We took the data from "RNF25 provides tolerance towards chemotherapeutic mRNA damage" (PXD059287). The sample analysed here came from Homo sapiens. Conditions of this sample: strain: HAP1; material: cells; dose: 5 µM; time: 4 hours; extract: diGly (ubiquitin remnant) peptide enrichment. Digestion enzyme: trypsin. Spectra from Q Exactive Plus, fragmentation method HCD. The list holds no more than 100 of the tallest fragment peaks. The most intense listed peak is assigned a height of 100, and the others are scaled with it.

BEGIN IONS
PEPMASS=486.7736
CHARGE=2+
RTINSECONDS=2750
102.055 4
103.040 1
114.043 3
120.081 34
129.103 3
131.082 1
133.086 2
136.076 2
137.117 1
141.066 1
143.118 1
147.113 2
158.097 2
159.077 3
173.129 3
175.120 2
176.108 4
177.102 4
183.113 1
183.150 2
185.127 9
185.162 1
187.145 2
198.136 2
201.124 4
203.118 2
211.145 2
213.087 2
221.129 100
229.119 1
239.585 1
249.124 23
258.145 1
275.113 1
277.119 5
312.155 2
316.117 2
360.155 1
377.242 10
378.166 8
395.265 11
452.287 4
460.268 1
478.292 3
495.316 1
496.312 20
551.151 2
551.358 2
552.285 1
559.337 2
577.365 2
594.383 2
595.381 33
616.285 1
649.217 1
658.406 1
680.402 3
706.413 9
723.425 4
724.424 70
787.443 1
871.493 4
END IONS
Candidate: TFEVTPIR[Label:13C(6)15N(4)]
How sure: confident
Mods: a heavy SILAC label on R8
Cleavages seen: 6 of 7
From protein: Delta(14)-sterol reductase LBR (LBR, Q14739)
Position in protein: 196-203
Organism: Homo sapiens
Order not shown by the fragments: P6-I7
Assigned peaks:
* 102.06 = immonium E
* 120.08 = immonium F
* 173.13 = int(VT-CO)
* 183.11 = int(VT-H2O)
* 183.15 = int(PI-CO)
* 185.13 = y1
* 201.12 = int(VT)
* 211.15 = int(PI)
* 221.13 = a2
* 229.12 = int(EV)
* 249.12 = b2
* 277.12 = int(FE)
* 360.16 = b3-H2O
* 378.17 = b3
* 395.27 = y3
* 496.31 = y4
* 577.37 = y5-H2O
* 595.38 = y5
* 706.41 = y6-H2O
* 724.42 = y6
* 871.49 = y7